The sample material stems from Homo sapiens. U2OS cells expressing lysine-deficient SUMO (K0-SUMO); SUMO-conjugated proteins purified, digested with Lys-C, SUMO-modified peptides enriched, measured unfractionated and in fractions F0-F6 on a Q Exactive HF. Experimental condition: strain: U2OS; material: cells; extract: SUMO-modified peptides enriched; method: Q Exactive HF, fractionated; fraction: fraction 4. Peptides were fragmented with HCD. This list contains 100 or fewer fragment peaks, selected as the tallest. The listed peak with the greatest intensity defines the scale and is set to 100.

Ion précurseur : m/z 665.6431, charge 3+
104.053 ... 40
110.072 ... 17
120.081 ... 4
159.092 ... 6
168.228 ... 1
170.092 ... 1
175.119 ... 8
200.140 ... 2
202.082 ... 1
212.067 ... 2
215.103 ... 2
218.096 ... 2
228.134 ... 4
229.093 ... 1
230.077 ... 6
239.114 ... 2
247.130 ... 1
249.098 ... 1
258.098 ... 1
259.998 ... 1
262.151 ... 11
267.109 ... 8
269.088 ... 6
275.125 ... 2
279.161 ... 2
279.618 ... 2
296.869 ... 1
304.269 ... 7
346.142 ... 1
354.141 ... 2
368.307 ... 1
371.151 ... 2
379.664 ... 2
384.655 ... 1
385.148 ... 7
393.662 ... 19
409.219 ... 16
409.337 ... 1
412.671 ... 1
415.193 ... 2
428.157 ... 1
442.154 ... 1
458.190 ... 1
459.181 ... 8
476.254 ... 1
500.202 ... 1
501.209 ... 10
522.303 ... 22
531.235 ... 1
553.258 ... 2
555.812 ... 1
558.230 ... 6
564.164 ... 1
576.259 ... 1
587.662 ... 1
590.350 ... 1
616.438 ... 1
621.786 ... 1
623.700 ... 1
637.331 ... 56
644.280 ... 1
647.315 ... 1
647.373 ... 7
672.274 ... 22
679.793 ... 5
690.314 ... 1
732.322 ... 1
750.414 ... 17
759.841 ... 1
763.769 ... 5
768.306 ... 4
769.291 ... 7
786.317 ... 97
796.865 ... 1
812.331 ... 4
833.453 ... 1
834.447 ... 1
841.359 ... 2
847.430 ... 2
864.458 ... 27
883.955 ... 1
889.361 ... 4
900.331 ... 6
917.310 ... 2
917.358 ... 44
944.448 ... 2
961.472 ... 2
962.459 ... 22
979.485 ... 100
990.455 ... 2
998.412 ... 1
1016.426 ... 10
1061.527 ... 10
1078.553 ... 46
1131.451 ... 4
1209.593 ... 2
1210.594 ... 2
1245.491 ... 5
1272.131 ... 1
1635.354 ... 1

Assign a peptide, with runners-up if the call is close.
HESFGNNMVDNLDLFSR
Posterior probability: 0.99

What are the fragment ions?
imm M	104.053
imm H	110.072
imm F	120.081
y1	175.119
internal NL-CO	200.140
internal DN-CO	202.082
internal VD	215.103
internal NL	228.134
internal NN	229.093
internal DN	230.077
a2	239.114
b2-H2O	249.098
y2	262.151
b2	267.109
b5²⁺	279.618
internal MVD	346.142
b3	354.141
b7-H2O²⁺	384.655
b7-NH3²⁺	385.148
b7²⁺	393.662
y3	409.219
internal DNLD	458.190
b8²⁺	459.181
b9-NH3²⁺	500.202
b4	501.209
y4	522.303
b5	558.230
y5	637.331
a6	644.280
b6	672.274
b12²⁺	679.793
y6	750.414
b7-H2O	768.306
b7-NH3	769.291
b7	786.317
y7-NH3	847.430
y7	864.458
a8	889.361
b8-NH3	900.331
b8	917.358
y8-H2O	961.472
y8-NH3	962.459
y8	979.485
b9-H2O	998.412
b9	1016.426
y9-NH3	1061.527
y9	1078.553
b10	1131.451
y10	1209.593
y10 M+1	1210.594
b11	1245.491

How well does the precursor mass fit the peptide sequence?
The calculated m/z comes out at 665.6390, for an error of +6.1 ppm.